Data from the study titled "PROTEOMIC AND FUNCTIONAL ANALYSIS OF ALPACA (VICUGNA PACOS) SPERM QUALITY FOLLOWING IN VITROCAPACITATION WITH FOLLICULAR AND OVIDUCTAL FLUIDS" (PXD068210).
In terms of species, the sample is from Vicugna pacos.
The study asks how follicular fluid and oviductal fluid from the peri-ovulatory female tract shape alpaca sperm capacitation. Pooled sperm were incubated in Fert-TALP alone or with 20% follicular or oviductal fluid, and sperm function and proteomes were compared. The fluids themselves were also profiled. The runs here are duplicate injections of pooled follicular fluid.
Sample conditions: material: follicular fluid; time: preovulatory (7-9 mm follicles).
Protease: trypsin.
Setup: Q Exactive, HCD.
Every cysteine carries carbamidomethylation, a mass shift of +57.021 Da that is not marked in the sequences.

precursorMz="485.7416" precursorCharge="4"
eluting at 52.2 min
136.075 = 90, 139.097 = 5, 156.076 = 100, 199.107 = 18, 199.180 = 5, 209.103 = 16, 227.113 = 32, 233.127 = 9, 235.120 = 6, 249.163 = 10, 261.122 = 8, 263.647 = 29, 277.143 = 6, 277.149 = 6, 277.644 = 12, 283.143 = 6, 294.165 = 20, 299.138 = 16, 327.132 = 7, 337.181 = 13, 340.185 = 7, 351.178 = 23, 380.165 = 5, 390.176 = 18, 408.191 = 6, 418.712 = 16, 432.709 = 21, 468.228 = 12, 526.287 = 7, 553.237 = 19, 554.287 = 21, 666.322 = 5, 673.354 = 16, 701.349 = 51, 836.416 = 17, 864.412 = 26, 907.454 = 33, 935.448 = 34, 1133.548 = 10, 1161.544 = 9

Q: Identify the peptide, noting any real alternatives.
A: RHPYFYAPELLYYAH - 0.99

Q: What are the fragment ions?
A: imm(Y) at 136.075, y1+ at 156.076, y2-H2O+ at 209.103, y2+ at 227.113, internal-PY-CO at 233.127, internal-HP at 235.120, internal-PY at 261.122, b2-NH3+ at 277.143, b4++ at 277.644, b2+ at 294.165, internal-YY-CO at 299.138, internal-YY at 327.132, internal-PEL at 340.185, b5++ at 351.178, y3+ at 390.176, internal-PYF at 408.191, b6++ at 432.709, b7++ at 468.228, a4+ at 526.287, y4+ at 553.237, b4+ at 554.287, y5+ at 666.322, a5+ at 673.354, b5+ at 701.349, a6+ at 836.416, b6+ at 864.412, a7+ at 907.454, b7+ at 935.448, a9+ at 1133.548, b9+ at 1161.544

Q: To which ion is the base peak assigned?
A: The ion y1+ gives the peak at m/z 156.076; it corresponds to the last residue (H), charge 1+.

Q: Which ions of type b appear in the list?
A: b2, b4, b5, b6, b7 and b9.

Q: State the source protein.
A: Albumin (ALB, A0A6I9IHM8), residues 168 to 182.

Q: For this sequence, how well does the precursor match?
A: The theoretical m/z is 485.7427, which gives an error of -2.3 ppm.